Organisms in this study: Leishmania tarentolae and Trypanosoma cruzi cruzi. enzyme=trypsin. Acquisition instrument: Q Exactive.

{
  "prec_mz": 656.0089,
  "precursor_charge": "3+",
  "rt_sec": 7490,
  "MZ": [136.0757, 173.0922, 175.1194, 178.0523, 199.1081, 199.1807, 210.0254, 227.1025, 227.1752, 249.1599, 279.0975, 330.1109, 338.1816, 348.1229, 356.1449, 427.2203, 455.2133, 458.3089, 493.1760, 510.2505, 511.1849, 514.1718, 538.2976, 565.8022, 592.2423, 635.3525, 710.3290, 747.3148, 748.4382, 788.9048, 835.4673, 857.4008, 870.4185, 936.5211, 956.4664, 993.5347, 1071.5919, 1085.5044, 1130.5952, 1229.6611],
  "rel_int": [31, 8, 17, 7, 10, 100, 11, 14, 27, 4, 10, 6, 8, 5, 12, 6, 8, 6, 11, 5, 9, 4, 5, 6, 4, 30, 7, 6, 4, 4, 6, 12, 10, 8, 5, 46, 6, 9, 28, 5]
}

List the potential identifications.
LLYDMTVHGTSLPSIYR
Estimated confidence: 99%

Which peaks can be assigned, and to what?
| m/z | ion |
|---|---|
| 199.18 | a2 |
| 993.53 | y9 |
| 136.08 | Y immonium |
| 635.35 | y5 |
| 1130.60 | y10 |
| 227.18 | b2 |
| 175.12 | y1 |
| 870.42 | y15^2+ |
| 279.10 | internal YD |
| 511.18 | internal YDMT |
| 338.18 | y2 |
| 936.52 | y8 |
| 565.80 | y10^2+ |
| 330.11 | internal DMT-H2O |
| 835.47 | y7 |
| 348.12 | internal DMT |
| 538.30 | y4 |
| 1229.66 | y11 |
| 748.44 | y6 |